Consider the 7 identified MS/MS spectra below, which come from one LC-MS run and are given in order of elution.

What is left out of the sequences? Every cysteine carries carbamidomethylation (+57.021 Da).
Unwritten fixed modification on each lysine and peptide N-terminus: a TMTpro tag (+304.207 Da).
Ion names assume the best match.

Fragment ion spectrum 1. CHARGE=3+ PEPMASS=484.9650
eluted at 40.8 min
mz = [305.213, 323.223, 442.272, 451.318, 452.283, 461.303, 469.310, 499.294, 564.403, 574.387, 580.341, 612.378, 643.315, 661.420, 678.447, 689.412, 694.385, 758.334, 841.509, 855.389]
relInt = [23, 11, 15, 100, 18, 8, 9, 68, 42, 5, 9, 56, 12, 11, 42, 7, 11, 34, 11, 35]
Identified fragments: tag ion = 305.213, b1 = 442.272, y1 = 451.318, b2 = 499.294, y2 = 564.403, b3 = 612.378, y3-NH3 = 661.420, y3 = 678.447, y4 = 841.509
Putative peptide: HGLYNLK
Conf.: 0.99
Mods: only the fixed ones
Source protein: Insulin-like growth factor-binding protein 2 (IGFBP2, P18065)
Neutral mass: 1451.873 Da

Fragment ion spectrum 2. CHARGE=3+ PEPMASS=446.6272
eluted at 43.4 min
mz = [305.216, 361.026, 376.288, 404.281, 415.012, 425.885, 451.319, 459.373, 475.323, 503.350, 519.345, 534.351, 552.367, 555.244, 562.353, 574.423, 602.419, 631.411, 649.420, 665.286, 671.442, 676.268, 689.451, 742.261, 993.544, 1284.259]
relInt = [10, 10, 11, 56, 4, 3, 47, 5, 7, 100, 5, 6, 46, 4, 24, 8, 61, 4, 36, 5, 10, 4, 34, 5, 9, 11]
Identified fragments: tag ion = 305.216, a1 = 376.288, b1 = 404.281, y1 = 451.319, b2 = 503.350, y2-H2O = 534.351, y2 = 552.367, a3 = 574.423, b3 = 602.419, y3-H2O = 631.411, y3 = 649.420, b4-H2O = 671.442, b4 = 689.451
Putative peptide: VVVSPTK
Conf.: 0.99
Mods: only the fixed ones
Source protein: Nucleolin (NCL, P19338)
Neutral mass: 1336.860 Da

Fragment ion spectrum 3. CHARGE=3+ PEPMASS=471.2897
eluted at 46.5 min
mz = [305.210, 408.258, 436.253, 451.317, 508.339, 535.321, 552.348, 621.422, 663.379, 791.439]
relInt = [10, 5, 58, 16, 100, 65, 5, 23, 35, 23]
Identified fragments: a1 = 408.258, b1 = 436.253, y1 = 451.317, y2 = 508.339, b2 = 535.321, y3 = 621.422, b3 = 663.379, b4 = 791.439
Putative peptide: MVQQLGK
Conf.: 0.99
Mods: only the fixed ones
Source protein: ATP-binding cassette sub-family C member 4 (ABCC4, O15439)
Neutral mass: 1410.847 Da

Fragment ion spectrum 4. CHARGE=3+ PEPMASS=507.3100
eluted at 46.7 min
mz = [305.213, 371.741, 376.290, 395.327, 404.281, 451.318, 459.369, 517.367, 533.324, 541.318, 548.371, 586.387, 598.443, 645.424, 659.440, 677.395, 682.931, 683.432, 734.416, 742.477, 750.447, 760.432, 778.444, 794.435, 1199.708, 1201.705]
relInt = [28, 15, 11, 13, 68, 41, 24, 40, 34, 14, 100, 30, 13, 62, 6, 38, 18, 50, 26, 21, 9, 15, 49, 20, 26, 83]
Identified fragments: tag ion = 305.213, y4 2+ = 371.741, a1 = 376.290, b1 = 404.281, y1 = 451.318, b2 = 517.367, y2 = 548.371, y3 = 645.424, b3 = 677.395, y4 = 742.477, a4 = 750.447, b4-H2O = 760.432, b4 = 778.444
Putative peptide: VLCTPPPK
Conf.: 0.99
Mods: only the fixed ones
Source protein: Membrane cofactor protein (CD46, P15529)
Neutral mass: 1518.908 Da

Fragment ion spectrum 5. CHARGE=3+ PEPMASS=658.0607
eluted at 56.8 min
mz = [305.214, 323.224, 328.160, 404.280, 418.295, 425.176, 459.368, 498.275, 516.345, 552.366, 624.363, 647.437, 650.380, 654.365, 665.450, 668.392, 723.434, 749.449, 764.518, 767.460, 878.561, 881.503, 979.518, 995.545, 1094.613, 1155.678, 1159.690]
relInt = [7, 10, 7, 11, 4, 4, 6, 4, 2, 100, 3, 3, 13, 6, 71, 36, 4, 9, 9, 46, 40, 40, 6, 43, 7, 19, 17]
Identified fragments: tag ion = 305.214, int. VNN = 328.160, b1 = 404.280, y2 = 552.366, y3-H2O = 647.437, b3-H2O = 650.380, y3 = 665.450, b3 = 668.392, b4-H2O = 749.449, y4 = 764.518, b4 = 767.460, y5 = 878.561, b5 = 881.503, b6 = 995.545, b7 = 1094.613
Putative peptide: VYTVNNVNVITK
Conf.: 0.99
Mods: only the fixed ones
Source protein: Ankyrin repeat domain-containing protein 13A (ANKRD13A, Q8IZ07)
Neutral mass: 1971.160 Da

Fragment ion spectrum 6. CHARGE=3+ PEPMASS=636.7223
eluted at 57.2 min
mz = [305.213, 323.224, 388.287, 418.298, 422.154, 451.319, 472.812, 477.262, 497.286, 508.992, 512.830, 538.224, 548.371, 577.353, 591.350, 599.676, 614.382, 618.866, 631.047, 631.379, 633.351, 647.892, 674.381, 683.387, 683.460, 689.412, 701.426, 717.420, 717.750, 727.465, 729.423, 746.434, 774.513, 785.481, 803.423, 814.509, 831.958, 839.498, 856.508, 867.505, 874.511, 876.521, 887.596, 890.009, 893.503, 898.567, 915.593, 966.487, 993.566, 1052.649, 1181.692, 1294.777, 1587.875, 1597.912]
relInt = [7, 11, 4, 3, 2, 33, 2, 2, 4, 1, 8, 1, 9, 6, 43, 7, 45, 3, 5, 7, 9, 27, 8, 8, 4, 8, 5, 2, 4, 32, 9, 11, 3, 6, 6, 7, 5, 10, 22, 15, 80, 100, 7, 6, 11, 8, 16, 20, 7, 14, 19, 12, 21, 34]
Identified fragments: tag ion = 305.213, b1 = 418.298, y1 = 451.319, y5 2+ = 497.286, b7 2+ = 591.350, y2 = 614.382, precursor-NH3 3+ = 631.047, precursor-NH3 3+ isotope = 631.379, b8 2+ = 647.892, y3 = 727.465, b9 2+ = 729.423, b4-NH3 = 785.481, y4 = 856.508, a5 = 887.596, b5-NH3 = 898.567, b5 = 915.593, y5 = 993.566, b6 = 1052.649, b7 = 1181.692, b8 = 1294.777
Putative peptide: LREVLHELYK
Conf.: 0.99
Mods: only the fixed ones
Source protein: V-type proton ATPase subunit C 1 (ATP6V1C1, P21283)
Neutral mass: 1907.145 Da

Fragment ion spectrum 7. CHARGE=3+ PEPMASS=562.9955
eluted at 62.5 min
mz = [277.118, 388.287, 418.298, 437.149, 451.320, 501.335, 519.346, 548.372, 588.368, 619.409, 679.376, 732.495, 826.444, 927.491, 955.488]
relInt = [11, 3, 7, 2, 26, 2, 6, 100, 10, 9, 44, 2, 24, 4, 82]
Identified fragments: int. FE = 277.118, b1 = 418.298, int. CFE = 437.149, y1 = 451.320, b2-H2O = 501.335, b2 = 519.346, y2 = 548.372, y3 = 619.409, b3 = 679.376, y4 = 732.495, b4 = 826.444, a5 = 927.491, b5 = 955.488
Putative peptide: LTCFELAPK
Conf.: 0.99
Mods: only the fixed ones
Source protein: Gamma-interferon-inducible protein 16 (IFI16, Q16666)
Neutral mass: 1685.965 Da

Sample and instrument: The sample material stems from Homo sapiens. The study asks how cancer-associated fibroblasts make EML4-ALK-driven non-small cell lung cancer cells resistant to ALK kinase inhibitors. Cell-type-specific labelling with amino acid precursors (CTAP) was combined with TMTpro 16-plex expression proteomics to compare cancer cells in monoculture and in coculture with fibroblasts, treated with vehicle (DMSO) or an ALK inhibitor, with 4 replicates each. All runs here are high-pH fractions of one multiplexed pool. Experimental condition: run type: fraction series; extract: whole proteome (no phospho-enrichment); tmt channels: vehicle (DMSO) or ALK inhibitor (AL1), monoculture or coculture with fibroblasts, 4 replicates each; fraction: 22. Enzyme used for proteolysis: trypsin. Spectra were acquired on Q Exactive.